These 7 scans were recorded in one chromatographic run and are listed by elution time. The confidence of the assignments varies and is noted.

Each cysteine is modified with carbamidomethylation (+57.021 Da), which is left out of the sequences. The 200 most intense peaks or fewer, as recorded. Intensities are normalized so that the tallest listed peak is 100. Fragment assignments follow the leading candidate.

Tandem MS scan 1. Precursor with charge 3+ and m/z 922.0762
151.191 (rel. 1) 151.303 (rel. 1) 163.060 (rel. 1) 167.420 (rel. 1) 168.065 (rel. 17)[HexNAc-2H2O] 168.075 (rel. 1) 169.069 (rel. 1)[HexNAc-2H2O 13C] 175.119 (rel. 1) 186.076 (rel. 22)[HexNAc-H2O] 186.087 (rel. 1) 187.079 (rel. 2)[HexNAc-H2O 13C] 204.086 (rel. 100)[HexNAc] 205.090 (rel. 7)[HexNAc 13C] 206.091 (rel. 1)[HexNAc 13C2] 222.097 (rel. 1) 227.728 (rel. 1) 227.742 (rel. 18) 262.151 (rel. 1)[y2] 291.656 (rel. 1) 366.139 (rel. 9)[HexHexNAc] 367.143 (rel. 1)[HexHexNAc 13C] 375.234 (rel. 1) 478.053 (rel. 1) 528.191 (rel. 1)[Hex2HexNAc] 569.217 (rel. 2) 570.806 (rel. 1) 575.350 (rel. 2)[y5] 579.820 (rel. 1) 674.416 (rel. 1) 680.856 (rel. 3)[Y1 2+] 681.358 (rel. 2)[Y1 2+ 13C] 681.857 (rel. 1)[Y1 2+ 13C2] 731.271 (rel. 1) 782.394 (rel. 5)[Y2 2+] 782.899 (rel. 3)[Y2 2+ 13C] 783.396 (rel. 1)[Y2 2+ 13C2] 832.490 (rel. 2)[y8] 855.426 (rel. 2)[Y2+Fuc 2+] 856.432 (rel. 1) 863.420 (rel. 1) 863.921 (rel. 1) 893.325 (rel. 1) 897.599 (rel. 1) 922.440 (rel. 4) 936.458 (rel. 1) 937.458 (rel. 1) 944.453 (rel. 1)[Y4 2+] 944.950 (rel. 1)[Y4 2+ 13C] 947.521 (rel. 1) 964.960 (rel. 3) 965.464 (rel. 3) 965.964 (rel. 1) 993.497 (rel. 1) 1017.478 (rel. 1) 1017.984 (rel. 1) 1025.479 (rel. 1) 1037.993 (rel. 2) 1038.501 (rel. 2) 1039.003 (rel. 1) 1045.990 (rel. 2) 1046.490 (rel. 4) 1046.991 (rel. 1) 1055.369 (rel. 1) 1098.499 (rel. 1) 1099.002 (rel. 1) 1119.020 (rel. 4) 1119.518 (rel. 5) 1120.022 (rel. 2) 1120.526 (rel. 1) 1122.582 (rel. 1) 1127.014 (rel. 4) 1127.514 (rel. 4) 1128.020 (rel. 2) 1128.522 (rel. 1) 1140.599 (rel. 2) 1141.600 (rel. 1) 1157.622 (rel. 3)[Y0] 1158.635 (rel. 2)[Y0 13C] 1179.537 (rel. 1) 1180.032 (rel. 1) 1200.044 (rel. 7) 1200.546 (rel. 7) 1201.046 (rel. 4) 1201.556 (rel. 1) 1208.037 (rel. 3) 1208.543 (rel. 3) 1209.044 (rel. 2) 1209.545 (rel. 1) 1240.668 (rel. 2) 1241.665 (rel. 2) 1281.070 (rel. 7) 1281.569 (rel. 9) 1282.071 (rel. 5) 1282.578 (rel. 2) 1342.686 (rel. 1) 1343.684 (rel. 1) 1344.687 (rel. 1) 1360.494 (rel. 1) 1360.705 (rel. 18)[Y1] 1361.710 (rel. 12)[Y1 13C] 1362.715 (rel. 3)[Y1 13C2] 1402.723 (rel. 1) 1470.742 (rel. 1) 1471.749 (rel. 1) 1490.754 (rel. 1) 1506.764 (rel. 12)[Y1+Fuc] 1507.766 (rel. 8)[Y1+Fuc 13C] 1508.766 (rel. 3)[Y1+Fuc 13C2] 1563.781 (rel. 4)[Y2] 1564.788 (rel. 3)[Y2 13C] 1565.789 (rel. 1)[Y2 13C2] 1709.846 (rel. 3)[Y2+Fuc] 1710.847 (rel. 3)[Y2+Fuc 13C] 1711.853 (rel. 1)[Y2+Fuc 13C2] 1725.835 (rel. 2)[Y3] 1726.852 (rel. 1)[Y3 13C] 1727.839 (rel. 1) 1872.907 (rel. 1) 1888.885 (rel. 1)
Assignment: NPN(+1606.59)GTVTVISR
Est. probability: 0.90
Chemical formula: C110H186N20O61
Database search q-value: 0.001

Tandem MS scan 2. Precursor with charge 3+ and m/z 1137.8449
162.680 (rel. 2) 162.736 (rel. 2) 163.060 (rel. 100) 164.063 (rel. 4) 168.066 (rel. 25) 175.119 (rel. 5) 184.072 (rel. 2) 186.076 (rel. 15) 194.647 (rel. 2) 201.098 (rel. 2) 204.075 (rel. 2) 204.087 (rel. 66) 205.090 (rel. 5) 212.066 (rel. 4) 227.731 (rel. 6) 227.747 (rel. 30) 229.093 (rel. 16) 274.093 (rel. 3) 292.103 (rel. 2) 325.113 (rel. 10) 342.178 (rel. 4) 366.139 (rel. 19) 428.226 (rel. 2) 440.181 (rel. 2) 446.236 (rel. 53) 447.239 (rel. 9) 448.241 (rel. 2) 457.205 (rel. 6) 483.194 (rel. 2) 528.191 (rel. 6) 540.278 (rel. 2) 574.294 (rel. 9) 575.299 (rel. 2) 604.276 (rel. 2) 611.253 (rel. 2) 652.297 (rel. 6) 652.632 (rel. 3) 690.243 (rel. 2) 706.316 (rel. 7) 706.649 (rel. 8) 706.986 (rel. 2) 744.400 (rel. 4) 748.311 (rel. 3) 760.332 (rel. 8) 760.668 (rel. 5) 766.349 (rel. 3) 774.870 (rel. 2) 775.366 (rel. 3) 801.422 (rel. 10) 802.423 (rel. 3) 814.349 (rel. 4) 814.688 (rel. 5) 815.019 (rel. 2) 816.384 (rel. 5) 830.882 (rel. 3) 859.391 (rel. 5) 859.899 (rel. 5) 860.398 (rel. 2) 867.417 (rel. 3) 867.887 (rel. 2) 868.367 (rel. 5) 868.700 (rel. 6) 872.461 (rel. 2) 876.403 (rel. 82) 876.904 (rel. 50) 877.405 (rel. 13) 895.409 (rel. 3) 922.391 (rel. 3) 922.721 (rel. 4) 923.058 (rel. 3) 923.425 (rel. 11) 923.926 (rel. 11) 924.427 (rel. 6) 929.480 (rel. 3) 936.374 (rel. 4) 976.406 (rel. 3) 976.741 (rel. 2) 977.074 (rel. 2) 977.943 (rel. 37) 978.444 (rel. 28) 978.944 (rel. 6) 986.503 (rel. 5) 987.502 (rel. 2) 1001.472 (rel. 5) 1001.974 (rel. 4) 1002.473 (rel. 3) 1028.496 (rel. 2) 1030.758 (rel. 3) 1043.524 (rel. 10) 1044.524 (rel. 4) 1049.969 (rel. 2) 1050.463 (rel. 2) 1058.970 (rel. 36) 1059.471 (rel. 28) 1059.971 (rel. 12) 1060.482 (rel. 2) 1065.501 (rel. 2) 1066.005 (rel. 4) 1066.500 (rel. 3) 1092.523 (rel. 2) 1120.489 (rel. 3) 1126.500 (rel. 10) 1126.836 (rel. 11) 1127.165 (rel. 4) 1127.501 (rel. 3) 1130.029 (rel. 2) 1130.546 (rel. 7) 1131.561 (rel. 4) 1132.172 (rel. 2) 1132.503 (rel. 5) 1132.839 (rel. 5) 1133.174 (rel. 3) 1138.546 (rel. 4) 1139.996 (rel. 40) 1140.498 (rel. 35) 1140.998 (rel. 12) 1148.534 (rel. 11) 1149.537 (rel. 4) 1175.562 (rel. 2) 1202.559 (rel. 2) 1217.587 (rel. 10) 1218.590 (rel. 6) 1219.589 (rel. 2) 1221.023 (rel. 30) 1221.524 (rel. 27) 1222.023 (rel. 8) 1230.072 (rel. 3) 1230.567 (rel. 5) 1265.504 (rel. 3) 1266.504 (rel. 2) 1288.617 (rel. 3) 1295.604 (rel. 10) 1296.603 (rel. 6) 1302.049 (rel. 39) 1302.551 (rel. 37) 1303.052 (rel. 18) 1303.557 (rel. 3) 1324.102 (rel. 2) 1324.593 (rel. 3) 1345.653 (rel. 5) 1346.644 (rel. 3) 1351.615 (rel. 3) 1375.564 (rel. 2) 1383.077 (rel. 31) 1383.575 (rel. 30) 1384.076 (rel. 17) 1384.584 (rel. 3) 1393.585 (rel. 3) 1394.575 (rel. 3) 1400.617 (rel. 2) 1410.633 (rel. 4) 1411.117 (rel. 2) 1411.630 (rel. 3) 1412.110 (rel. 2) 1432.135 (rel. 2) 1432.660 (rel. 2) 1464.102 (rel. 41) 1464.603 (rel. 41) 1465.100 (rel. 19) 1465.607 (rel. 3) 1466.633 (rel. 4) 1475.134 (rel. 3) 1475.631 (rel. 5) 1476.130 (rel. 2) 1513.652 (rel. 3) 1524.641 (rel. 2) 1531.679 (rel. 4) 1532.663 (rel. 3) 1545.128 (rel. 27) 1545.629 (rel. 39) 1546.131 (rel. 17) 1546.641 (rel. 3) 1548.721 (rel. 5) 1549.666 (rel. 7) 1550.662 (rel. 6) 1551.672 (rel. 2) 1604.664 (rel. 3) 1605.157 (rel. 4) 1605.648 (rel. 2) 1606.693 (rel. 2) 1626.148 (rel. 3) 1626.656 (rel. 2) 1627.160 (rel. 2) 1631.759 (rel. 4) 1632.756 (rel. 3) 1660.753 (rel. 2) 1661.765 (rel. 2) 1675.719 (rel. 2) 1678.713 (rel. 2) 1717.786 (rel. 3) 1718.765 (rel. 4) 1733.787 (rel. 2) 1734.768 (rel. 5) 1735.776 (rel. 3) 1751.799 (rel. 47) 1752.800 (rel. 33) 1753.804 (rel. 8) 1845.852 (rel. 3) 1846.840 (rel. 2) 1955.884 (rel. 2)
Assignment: unassigned

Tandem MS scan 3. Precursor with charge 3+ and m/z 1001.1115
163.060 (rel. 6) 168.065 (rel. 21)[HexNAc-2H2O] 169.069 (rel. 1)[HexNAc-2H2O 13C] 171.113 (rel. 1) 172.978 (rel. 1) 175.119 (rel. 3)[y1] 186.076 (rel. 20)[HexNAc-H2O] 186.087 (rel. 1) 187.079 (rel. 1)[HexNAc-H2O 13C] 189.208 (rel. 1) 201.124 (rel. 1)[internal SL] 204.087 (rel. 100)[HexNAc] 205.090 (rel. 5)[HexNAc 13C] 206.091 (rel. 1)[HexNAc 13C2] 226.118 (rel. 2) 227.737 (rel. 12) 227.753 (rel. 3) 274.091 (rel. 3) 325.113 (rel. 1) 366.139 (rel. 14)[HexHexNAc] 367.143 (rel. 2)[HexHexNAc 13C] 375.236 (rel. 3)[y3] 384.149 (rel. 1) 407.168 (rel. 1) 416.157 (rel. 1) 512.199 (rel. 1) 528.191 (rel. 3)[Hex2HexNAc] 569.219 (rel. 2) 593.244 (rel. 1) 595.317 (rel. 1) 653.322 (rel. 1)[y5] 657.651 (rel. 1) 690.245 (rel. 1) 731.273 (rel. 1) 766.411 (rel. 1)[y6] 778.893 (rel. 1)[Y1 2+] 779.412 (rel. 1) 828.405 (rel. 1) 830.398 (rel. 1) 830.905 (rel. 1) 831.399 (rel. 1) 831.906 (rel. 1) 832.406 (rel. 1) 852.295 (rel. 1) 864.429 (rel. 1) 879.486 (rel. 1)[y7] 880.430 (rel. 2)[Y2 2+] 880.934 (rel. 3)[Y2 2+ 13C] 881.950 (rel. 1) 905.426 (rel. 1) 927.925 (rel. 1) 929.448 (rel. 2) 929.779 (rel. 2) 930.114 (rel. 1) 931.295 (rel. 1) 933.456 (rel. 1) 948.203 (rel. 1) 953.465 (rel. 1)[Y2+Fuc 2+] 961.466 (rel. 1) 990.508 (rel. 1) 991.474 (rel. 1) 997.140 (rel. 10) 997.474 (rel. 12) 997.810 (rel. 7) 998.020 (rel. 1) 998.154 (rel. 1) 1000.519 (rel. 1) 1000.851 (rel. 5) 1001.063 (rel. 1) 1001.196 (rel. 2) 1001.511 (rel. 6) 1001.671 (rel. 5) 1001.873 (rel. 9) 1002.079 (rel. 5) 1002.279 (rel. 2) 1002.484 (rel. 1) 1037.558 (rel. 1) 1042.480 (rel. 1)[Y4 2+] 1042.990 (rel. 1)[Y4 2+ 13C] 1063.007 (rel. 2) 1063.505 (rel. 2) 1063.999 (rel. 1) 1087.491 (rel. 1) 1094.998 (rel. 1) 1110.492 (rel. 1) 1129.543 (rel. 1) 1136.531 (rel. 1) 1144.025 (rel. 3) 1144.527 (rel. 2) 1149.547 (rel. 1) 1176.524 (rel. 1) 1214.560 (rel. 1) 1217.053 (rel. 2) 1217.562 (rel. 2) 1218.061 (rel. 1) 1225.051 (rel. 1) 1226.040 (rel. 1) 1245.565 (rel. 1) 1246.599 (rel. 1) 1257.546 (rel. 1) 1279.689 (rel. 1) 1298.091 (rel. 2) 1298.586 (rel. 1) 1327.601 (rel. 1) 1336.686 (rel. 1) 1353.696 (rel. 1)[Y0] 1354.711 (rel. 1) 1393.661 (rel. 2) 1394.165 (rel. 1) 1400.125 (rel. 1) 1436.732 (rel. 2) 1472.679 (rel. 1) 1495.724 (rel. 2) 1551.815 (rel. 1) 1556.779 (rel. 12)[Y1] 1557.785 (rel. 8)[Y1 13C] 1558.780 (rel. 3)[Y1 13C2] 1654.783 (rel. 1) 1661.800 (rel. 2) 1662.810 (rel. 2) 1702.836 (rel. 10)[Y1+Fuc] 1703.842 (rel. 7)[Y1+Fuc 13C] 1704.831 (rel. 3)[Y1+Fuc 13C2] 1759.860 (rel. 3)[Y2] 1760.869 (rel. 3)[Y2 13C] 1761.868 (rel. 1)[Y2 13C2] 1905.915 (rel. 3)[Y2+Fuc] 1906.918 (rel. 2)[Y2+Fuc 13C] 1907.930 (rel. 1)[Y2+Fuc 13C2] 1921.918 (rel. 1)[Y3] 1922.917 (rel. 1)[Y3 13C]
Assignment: TN(+1647.61)TSALLYDSLR
Est. probability: 0.90
Chemical formula: C122H201N21O65
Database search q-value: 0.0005

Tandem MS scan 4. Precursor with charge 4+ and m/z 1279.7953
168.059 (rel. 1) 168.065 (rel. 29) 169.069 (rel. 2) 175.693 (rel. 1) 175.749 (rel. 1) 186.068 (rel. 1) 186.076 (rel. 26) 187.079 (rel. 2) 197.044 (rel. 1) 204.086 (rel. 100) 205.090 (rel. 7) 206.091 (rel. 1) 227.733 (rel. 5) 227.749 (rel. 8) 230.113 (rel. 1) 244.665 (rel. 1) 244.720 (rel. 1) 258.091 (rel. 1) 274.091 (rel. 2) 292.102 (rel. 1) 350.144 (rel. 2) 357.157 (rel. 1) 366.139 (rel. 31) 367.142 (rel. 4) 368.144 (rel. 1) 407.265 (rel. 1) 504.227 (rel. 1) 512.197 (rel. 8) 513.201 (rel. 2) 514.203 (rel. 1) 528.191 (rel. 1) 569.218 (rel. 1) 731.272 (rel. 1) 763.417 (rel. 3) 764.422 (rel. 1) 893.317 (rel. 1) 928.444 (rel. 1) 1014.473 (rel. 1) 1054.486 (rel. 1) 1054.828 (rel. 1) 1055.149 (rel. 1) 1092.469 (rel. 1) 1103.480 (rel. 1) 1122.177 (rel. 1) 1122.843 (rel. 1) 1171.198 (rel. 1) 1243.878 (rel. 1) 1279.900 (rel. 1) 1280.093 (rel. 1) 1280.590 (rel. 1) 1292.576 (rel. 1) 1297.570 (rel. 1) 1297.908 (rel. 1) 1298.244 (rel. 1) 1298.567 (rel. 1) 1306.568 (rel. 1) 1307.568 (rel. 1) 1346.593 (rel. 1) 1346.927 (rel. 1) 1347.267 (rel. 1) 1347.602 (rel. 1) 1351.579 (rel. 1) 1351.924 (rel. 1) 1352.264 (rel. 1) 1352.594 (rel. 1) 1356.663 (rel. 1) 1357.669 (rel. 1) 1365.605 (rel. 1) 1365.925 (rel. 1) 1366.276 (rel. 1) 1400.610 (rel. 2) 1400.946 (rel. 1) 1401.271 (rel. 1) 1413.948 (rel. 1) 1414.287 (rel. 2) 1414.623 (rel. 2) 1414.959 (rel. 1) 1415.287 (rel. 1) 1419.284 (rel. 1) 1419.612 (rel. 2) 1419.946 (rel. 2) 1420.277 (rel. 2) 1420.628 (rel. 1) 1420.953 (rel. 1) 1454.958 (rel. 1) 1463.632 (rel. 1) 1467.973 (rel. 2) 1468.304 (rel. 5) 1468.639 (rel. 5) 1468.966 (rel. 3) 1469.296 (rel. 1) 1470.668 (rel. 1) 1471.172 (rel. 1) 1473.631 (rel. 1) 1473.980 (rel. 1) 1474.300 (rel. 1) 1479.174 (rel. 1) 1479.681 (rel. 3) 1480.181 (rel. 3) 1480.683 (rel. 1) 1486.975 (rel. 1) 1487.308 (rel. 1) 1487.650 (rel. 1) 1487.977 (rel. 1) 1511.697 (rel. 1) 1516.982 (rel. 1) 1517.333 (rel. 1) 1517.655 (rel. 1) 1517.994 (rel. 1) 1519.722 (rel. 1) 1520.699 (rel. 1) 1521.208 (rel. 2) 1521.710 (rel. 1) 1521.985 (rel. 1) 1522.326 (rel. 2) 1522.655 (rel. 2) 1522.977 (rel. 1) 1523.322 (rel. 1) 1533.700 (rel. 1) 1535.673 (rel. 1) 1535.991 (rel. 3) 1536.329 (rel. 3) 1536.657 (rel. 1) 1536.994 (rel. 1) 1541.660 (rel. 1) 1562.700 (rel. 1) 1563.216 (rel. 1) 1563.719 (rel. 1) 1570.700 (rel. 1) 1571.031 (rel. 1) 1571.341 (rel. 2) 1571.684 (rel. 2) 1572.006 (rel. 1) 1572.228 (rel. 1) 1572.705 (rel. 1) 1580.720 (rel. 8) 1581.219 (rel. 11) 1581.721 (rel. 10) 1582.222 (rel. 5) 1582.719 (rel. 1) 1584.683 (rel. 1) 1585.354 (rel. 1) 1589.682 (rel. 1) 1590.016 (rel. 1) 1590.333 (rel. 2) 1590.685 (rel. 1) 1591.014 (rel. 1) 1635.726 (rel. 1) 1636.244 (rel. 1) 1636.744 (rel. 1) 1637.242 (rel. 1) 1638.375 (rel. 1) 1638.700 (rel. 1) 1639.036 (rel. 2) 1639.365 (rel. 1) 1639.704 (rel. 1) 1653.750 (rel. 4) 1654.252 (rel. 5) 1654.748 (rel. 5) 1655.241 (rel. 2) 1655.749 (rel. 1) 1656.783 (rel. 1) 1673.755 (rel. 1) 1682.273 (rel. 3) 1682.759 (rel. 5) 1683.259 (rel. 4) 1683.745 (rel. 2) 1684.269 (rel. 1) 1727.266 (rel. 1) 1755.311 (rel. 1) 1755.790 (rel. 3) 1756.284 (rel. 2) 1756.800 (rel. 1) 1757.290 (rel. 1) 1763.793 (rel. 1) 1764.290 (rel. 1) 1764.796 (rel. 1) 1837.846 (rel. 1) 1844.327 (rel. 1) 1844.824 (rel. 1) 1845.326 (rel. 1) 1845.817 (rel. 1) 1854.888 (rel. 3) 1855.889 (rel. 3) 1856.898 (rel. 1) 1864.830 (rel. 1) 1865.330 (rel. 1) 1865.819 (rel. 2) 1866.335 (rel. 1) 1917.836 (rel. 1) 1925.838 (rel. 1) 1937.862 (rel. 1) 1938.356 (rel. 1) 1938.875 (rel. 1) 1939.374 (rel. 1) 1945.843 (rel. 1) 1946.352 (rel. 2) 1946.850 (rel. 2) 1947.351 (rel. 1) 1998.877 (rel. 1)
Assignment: no reliable match

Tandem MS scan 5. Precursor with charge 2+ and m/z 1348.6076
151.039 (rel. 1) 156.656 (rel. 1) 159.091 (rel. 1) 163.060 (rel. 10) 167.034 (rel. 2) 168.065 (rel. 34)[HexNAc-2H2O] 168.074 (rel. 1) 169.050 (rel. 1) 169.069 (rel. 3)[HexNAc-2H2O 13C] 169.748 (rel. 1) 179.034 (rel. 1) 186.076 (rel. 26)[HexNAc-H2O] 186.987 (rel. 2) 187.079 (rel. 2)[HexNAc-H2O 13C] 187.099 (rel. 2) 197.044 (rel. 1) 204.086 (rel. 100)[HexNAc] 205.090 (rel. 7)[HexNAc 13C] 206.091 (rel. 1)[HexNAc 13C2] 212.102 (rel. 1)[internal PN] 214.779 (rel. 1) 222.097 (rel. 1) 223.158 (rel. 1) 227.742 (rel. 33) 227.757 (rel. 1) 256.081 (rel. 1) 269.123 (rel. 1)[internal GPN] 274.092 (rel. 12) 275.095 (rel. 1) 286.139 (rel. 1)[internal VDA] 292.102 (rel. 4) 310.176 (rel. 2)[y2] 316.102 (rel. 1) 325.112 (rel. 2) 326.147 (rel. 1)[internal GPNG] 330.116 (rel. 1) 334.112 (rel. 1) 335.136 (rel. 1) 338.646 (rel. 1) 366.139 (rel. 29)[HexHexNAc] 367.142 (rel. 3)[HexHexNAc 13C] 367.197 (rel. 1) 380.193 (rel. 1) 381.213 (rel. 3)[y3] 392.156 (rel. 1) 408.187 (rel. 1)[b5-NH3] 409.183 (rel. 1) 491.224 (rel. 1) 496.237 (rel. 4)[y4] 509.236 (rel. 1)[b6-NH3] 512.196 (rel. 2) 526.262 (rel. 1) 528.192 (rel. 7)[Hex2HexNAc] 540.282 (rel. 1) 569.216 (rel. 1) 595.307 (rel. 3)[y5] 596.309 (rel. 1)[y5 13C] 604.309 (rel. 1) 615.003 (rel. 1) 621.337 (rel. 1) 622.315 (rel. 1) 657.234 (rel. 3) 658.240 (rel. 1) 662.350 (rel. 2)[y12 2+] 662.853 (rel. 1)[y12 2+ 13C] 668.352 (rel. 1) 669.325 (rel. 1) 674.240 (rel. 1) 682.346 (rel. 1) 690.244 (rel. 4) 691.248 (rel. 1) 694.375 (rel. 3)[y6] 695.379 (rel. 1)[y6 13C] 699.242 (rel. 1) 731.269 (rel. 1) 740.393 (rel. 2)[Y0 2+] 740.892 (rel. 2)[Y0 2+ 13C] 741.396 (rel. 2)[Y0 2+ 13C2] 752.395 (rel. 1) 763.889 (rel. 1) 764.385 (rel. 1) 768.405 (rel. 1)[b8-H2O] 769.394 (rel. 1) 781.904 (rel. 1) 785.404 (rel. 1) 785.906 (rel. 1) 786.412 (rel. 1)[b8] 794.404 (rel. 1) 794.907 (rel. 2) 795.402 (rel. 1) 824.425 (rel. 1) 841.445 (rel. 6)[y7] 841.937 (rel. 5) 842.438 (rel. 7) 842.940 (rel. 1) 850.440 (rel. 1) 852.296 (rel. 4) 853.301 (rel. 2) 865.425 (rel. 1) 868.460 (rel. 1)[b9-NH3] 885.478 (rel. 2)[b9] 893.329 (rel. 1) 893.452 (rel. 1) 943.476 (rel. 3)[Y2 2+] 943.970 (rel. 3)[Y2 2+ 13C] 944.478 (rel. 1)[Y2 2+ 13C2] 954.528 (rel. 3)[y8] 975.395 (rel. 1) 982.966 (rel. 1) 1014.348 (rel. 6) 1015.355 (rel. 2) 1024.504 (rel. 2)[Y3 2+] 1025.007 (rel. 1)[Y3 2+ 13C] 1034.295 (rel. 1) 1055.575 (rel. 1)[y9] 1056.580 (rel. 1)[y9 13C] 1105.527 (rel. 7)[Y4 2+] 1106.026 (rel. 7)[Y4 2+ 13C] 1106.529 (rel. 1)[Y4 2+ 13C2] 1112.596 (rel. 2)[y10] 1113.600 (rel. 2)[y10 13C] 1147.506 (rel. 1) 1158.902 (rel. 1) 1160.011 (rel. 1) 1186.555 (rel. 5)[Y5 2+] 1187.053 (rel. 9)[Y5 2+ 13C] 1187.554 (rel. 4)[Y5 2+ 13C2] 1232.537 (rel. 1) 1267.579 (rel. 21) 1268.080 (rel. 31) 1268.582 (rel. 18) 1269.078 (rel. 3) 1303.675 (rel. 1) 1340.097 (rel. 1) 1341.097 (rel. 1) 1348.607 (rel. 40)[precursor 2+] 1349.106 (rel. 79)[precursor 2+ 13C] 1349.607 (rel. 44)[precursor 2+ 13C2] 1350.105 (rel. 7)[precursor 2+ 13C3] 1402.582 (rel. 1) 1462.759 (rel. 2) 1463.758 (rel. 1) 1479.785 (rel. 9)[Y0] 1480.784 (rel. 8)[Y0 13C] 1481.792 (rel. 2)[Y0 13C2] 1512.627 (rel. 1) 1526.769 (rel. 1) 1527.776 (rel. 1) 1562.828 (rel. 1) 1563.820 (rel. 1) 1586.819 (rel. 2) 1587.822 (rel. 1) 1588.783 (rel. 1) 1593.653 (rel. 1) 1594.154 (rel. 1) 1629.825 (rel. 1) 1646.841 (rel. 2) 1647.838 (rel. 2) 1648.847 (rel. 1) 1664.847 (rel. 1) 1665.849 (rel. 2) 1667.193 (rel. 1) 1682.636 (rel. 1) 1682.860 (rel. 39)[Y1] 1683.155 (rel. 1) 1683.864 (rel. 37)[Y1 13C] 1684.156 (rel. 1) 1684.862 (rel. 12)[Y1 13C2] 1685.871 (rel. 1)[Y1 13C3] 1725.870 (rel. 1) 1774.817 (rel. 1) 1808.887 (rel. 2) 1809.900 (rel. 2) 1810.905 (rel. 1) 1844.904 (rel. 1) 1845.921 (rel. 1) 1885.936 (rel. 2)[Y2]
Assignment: VGPNGTLFVVDAYK carrying about 1216 Da of N-glycan of unsettled composition
Est. probability: 0.90

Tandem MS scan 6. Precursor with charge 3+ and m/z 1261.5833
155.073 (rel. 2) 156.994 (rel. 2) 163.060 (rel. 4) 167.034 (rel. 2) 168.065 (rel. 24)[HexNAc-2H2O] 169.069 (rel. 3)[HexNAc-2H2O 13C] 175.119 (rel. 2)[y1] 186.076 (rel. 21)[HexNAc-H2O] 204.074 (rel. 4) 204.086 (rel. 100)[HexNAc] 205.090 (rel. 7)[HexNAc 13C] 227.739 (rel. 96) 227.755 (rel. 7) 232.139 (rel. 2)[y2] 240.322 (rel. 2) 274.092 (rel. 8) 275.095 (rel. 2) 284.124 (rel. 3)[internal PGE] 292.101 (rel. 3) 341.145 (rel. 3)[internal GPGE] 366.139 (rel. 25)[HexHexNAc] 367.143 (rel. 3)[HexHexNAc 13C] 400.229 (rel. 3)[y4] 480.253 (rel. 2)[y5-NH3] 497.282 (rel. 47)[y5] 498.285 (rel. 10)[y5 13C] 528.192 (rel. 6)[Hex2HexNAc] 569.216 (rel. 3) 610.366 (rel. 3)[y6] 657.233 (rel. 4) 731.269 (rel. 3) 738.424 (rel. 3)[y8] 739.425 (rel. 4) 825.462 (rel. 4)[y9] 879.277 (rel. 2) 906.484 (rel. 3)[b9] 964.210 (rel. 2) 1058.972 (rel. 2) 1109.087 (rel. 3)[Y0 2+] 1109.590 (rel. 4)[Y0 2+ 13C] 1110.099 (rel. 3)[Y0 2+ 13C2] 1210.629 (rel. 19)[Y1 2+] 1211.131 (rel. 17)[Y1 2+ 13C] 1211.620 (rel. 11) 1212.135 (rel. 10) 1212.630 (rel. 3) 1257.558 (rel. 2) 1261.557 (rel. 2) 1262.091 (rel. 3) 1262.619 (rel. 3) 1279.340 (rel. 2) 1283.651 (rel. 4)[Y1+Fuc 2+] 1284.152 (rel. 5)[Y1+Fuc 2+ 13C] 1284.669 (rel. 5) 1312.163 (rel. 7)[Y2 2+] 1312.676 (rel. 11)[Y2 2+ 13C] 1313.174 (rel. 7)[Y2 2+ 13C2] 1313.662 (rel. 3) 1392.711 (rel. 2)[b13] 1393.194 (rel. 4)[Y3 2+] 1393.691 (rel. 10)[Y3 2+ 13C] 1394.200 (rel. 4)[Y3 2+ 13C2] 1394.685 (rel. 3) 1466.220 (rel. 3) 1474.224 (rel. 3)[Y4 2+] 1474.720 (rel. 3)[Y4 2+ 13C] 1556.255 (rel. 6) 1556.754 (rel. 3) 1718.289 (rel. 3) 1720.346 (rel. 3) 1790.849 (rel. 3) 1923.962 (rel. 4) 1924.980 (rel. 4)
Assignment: IGPGEPLELLCNVSGALPPAGR, glycosylated (about 1566 Da of glycan, composition uncertain)
Est. probability: 0.90

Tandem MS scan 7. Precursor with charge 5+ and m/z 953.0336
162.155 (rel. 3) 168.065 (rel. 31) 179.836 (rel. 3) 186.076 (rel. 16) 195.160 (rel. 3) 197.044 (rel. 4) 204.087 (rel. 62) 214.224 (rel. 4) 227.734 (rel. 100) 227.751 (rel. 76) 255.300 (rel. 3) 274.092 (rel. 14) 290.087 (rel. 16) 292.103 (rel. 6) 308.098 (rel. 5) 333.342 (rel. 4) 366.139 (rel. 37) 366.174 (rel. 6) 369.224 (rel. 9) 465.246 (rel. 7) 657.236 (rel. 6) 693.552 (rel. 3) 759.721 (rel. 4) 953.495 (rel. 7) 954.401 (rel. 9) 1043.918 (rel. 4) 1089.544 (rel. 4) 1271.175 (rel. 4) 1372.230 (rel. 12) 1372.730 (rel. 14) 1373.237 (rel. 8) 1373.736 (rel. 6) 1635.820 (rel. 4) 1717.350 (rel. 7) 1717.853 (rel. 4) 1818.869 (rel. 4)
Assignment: unknown

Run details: The protease here was trypsin. The technique used to fragment the peptides was HCD.